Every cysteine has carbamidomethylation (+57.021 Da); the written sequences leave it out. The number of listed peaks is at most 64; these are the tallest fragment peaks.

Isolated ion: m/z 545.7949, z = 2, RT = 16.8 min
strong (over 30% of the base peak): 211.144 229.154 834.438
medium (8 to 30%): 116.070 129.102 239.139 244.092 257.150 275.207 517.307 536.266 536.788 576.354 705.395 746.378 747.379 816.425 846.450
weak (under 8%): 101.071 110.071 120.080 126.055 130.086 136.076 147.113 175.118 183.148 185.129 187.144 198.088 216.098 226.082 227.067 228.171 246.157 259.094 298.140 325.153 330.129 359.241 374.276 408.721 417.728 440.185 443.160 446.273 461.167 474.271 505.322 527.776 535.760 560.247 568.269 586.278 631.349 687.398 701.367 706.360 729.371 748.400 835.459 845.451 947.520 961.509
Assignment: [Acetyl]-TIEEAMVKK [almost certain, 99%]
Mods: acetylation on the N-terminus | Formula: C47H83N11O16S | Calculated monoisotopic mass: 1089.5740 Da | Protein: Steroid 21-hydroxylase (CYP21A2, P08686) | Protein positions: 77-85 | Neutral mass: 1089.575 Da | Stretches of unproven order: none
Peaks accounted for:
- 116.070: a1+
- 129.102: y1-H2O+
- 130.086: y1-NH3+
- 147.113: y1+
- 228.171: VK internal
- 229.154: a2+
- 239.139: b2-H2O+
- 257.150: b2+
- 259.094: EE internal
- 275.207: y2+
- 330.129: EEA internal
- 374.276: y3+
- 408.721: y7-H2O++
- 417.728: y7++
- 461.167: EEAM internal
- 474.271: y8++
- 505.322: y4+
- 536.788: parent-H2O++
- 568.269: b5-H2O+
- 576.354: y5+
- 586.278: b5+
- 705.395: y6+
- 816.425: y7-H2O+
- 834.438: y7+
- 947.520: y8+

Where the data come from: The sample material stems from Homo sapiens. Proteolysis was carried out with trypsin. Peptides were fragmented with HCD.